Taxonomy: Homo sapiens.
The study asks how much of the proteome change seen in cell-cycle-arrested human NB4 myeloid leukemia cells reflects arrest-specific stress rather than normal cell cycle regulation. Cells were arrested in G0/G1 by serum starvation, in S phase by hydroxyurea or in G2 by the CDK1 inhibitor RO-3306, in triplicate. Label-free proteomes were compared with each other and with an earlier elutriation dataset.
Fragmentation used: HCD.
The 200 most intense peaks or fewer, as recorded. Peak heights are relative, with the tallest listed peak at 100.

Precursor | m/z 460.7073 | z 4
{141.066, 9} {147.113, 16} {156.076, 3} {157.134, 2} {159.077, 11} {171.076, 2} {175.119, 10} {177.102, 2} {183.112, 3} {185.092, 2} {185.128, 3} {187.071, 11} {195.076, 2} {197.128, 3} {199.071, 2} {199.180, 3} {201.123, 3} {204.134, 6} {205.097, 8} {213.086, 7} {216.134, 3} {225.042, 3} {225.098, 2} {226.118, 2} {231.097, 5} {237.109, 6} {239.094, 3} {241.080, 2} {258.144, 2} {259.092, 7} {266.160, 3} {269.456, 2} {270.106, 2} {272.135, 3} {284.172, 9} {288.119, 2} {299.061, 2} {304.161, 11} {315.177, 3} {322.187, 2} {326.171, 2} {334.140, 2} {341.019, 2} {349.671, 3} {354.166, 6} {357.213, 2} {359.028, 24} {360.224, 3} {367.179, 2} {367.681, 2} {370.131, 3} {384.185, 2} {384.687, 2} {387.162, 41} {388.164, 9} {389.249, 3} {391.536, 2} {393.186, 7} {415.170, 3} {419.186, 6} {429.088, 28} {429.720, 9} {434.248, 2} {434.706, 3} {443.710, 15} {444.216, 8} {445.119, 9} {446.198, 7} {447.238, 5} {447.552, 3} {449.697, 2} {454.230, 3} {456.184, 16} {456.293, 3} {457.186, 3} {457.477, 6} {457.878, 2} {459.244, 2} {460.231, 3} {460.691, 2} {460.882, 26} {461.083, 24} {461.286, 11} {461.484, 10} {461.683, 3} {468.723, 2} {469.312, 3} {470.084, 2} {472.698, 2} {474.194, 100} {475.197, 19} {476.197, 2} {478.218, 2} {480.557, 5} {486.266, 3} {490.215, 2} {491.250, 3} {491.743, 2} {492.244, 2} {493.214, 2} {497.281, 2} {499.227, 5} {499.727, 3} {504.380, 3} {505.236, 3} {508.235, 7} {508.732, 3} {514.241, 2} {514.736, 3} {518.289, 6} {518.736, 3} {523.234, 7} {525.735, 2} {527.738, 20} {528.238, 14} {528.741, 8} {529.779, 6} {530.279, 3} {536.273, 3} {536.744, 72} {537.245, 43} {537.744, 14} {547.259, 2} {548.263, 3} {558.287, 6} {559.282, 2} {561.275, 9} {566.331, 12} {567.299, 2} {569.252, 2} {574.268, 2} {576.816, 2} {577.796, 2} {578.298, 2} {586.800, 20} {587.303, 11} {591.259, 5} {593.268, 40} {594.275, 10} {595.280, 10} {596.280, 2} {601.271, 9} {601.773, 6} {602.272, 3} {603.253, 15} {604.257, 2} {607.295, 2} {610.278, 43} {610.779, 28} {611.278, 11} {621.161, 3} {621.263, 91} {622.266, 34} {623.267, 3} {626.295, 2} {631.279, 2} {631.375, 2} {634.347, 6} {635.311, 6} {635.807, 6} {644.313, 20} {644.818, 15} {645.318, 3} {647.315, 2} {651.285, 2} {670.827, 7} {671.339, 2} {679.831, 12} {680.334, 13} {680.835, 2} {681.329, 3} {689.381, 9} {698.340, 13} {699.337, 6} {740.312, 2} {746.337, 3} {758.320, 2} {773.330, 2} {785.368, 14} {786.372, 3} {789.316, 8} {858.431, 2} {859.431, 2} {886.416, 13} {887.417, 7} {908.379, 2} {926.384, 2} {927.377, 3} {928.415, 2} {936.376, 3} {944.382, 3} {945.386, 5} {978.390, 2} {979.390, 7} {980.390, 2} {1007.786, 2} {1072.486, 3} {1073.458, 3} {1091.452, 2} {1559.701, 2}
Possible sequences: {"RDDSFFGETSHNYHK": "99%"}
Modifications: none
Molecular formula: C80H110N24O27
Calculated mass: 1838.7972 Da
Bond coverage: 13 of 14
From protein: Matrin-3 (MATR3, P43243)
Position in protein: 231-245
Explained peaks: 147.113 is y1 | 159.077 is internal GE-28 | 177.102 is internal FG-28 | 187.071 is internal GE | 205.097 is internal FG | 213.086 is internal ET-18 | 225.098 is internal SH | 231.097 is internal ET | 266.160 is y2-18 | 270.106 is internal GET-18 | 272.135 is b2 | 284.172 is y2 | 288.119 is internal GET | 334.140 is internal FGE | 349.671 is y5^2 | 370.131 is b3-17 | 384.185 is y6-18^2 | 384.687 is y6-18^2+i | 387.162 is b3 | 388.164 is b3+i | 393.186 is y6^2 | 415.170 is internal HNY | 434.706 is y7-18^2 | 443.710 is y7^2 | 444.216 is y7^2+i | 446.198 is a4 | 447.238 is y3 | 456.184 is b4-18 | 457.186 is b4-18+i | 474.194 is b4 | 475.197 is b4+i | 476.197 is b4+2i | 499.227 is y8-18^2 | 499.727 is y8-18^2+i | 508.235 is y8^2 | 508.732 is y8^2+i | 527.738 is y9-18^2 | 528.238 is y9-18^2+i | 528.741 is y9-18^2+2i | 536.744 is y9^2 | 537.245 is y9^2+i | 537.744 is y9^2+2i | 561.275 is y4 | 593.268 is a5 | 594.275 is a5+i | 601.271 is y10-18^2 | 601.773 is y10-18^2+i | 602.272 is y10-18^2+2i | 603.253 is b5-18 | 604.257 is b5-18+i | 610.278 is y10^2 | 610.779 is y10^2+i | 611.278 is y10^2+2i | 621.263 is b5 | 622.266 is b5+i | 623.267 is b5+2i | 698.340 is y5 | 699.337 is y5+i | 785.368 is y6 | 786.372 is y6+i | 886.416 is y7 | 887.417 is y7+i | 936.376 is b8-18 | 1072.486 is y9